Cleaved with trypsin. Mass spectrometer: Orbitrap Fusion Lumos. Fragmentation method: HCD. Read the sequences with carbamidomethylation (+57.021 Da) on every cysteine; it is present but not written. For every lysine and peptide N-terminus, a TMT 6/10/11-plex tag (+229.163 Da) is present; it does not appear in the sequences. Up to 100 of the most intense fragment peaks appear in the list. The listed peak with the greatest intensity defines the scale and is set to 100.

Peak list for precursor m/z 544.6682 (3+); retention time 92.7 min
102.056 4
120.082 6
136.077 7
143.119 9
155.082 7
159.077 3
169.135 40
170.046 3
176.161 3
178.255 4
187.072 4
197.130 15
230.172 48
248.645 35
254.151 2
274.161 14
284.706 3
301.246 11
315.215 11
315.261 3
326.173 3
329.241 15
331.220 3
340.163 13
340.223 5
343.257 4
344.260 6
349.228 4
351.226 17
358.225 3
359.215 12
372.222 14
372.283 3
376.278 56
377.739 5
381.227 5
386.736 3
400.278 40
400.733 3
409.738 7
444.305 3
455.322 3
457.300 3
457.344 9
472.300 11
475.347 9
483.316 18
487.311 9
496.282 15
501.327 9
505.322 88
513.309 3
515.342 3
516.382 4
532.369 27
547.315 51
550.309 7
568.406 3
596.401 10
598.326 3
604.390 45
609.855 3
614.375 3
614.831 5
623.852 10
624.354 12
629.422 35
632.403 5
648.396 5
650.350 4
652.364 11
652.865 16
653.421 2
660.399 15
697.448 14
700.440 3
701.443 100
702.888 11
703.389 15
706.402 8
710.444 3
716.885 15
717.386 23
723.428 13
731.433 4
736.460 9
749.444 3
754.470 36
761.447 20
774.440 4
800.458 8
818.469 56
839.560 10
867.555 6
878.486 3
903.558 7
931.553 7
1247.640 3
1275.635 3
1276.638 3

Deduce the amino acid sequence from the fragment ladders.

Precursor (3+) at m/z 544.6682: neutral mass 1630.983 Da.

y fragments, read from the C-terminus, starting with one water and one proton (19.018):
y1 376.278: +357.260 = K(+229.16)
y2 505.322: +129.044 = E
y3 604.390: +99.068 = V
y4 701.443: +97.053 = P
Remainder from the last y ion to MH+: 930.55 = unidentified residues

b ions read from the N-terminal end; the starting point is a proton (1.007):
b1 329.241: +328.234 = V with the terminal +229.16
b2 400.278: +71.037 = A
b3 547.315: +147.037 = M(+15.99)
b4 660.399: +113.084 = L/I
b5 761.447: +101.048 = T
b6 818.469: +57.022 = G
b7 931.553: +113.084 = L/I

The assignment is VAM(+15.99)LTGIPVEK, and calculation gives its mass as 1630.973 Da. Note that the steps do not separate L from I.

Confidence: almost certain
Peak annotations:
102.06	imm(E)
159.08	internal TG
169.14	internal PV-CO
197.13	internal PV
230.17	intact tag
301.25	a1
326.17	internal PVE
329.24	b1
351.23	y4^2+
372.28	a2
376.28	y1
400.28	b2
483.32	b3-CH4SO
487.31	y2-H2O
505.32	y2
547.32	b3
596.40	b4-CH4SO
604.39	y3
632.40	a4
660.40	b4
697.45	b5-CH4SO
701.44	y4
754.47	b6-CH4SO
761.45	b5
800.46	b6-H2O
818.47	b6
867.56	b7-CH4SO
903.56	a7
931.55	b7